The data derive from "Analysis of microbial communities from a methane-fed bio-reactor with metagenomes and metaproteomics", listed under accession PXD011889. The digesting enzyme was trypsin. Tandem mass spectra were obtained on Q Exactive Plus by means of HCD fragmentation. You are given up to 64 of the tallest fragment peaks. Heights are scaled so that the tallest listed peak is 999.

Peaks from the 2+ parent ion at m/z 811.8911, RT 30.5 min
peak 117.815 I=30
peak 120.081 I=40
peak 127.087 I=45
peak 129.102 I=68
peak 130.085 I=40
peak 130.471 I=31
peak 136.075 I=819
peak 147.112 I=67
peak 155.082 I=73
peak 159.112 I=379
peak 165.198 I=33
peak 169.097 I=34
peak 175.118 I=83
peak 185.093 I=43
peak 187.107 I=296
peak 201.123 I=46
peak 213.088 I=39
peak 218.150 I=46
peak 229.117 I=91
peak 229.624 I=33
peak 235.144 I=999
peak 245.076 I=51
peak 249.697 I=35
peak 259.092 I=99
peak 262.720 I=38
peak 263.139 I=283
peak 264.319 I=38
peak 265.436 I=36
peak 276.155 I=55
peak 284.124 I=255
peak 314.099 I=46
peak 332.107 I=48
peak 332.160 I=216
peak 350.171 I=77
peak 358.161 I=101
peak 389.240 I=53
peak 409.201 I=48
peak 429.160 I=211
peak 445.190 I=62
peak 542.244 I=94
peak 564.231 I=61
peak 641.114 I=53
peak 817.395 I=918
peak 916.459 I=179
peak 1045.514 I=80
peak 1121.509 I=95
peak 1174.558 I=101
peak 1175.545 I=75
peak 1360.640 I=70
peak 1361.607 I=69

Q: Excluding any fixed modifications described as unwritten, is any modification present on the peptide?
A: No.

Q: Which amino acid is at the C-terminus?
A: Residue: lysine (K).

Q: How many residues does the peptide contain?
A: It contains 14 residues.

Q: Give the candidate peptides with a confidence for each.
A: YVSVEEVSPEDLEK [99%]

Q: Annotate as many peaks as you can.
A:
m/z 129.102: y1-H2O
m/z 130.085: y1-NH3
m/z 136.075: immonium Y
m/z 147.112: y1
m/z 159.112: int. VS-CO
m/z 169.097: int. VS-H2O
m/z 185.093: int. SP
m/z 187.107: int. VS
m/z 201.123: int. VE-CO
m/z 229.117: int. VE
m/z 235.144: a2
m/z 245.076: int. ED
m/z 259.092: int. EE
m/z 263.139: b2
m/z 276.155: y2
m/z 332.160: b3-H2O
m/z 350.171: b3
m/z 358.161: int. VEE
m/z 389.240: y3
m/z 409.201: y7^2+
m/z 429.160: int. SPED
m/z 445.190: int. SVEE
m/z 817.395: y7
m/z 916.459: y8
m/z 1045.514: y9
m/z 1174.558: y10
m/z 1360.640: y12

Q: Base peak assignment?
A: Peak at m/z 235.144, assigned a2: the first 2 residues (YV), charge 1+, minus CO.